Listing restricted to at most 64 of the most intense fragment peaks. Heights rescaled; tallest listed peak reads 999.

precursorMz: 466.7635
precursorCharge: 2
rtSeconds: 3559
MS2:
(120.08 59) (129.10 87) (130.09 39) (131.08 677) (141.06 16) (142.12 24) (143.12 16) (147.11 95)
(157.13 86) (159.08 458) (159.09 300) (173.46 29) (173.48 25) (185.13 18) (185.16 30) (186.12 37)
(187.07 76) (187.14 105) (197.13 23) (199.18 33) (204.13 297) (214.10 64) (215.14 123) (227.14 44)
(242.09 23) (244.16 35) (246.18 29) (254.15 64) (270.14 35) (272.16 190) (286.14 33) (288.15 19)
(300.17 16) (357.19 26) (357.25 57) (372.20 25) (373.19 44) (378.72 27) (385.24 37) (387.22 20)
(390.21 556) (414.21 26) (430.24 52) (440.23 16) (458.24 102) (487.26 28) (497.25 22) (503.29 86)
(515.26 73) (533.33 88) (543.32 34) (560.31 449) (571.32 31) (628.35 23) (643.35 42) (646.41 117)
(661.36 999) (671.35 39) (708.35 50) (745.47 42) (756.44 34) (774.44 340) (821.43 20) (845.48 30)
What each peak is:
147.11,y(1) +K
204.13,y(2) +G
390.21,y(3) +W
503.29,y(4) +L
560.31,y(5) +G
661.36,y(6) +T
774.44,y(7) +I
845.48,y(8) +A
159.08,b(2) +SA
272.16,b(3) +I
129.10,y(1)-18
130.09,y(1)-17
186.12,y(2)-18
372.20,y(3)-18
643.35,y(6)-18
756.44,y(7)-18
378.72,y(7)-18^2
141.06,b(2)-18
254.15,b(3)-18
131.08,a(2)
244.16,a(3)
157.13,int AI-28
185.13,int AI
187.14,int IT-28
197.13,int IT-18
215.14,int IT
300.17,int LW
357.19,int GLW
385.24,int ITGL
414.21,int GLWG
458.24,int TGLW
159.09,imm W
Putative peptide: SAITGLWGK
Match probability: 99%
Alternative assignments: none found
Calculated monoisotopic mass: 931.5127 Da
Mass error: -0.3 ppm
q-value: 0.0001
Protein: Hemoglobin subunit beta-like protein (ROHU_017594, A0A498MT06)
Species: Labeo rohita
Residues whose order the peaks leave open: none
Probable second peptide in the scan: DAVISSLVK [z=2] - b(2) 187.07, y(2) 246.18, b(3) 286.14, y(5) 533.33, y(6) 646.41, y(7) 745.47

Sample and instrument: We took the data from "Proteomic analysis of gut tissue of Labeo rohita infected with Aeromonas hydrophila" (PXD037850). The sample was obtained from Labeo rohita. Sample details: material: intestine tissue; treatment: vehicle (PBS injection); time: 48 hours post infection. Cleaved with trypsin. Fragment spectra were generated by HCD and measured on Orbitrap Fusion.